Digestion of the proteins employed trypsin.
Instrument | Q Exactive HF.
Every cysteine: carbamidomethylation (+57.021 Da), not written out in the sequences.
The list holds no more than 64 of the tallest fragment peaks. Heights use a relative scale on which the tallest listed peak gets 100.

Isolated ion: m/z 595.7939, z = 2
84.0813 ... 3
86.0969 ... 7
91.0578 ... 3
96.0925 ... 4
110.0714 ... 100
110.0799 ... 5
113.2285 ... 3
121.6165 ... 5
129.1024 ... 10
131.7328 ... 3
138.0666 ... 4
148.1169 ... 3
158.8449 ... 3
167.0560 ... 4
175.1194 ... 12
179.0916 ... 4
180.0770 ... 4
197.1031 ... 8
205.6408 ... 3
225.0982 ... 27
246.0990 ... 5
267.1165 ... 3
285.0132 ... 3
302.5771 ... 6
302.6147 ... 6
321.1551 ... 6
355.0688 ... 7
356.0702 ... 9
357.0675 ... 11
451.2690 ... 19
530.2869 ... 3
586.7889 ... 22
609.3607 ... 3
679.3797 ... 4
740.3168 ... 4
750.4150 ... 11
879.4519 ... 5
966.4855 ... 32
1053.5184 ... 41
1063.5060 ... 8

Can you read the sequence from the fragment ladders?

Precursor m/z = 595.7939, charge = 2+, neutral mass = 1189.573 Da.

The y ladder begins at 19.018 (water plus a proton) and is read from the C-terminus:
y1 175.1194: +156.1016 = R
y3 451.2690: +276.1496 = a mass that would fit L/I + Y
y5 679.3797: +228.1107 = a mass that would fit D + L/I, or E + V, or M + P
y6 750.4150: +71.0353 = A
y7 879.4519: +129.0369 = E
y8 966.4855: +87.0336 = S
y9 1053.5184: +87.0329 = S
Spacing between the final y ion and MH+: 137.06 = H

Series: b; read from: N-terminus; start: a proton (1.007):
b2 225.0982: +224.0909 = a mass that would fit H + S
b ion 740.3168: +515.2186 = an unread stretch
Between the last b ion and the whole peptide (MH+ - H2O): 432.25 = an unread stretch

Result: HSSEA<228.1107><276.1496>R, incomplete where a mass is shown.

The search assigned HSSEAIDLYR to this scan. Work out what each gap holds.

228.1107 = ID (calculated 228.111)
276.1496 = LY (calculated 276.147)
Calculated mass 1189.573 Da; observed 1189.573 Da.

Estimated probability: 99%
Marked peaks:
immonium H	110.0714
y(9)+	1053.5184
y(8)+	966.4855
b(2)+	225.0982
prec-H2O++	586.7889
y(3)+	451.2690
y(1)+	175.1194
y(6)+	750.4150
a(2)+	197.1031
immonium L/I	86.0969
y(2)-NH3+	321.1551
y(7)+	879.4519
y(5)+	679.3797
b(7)+	740.3168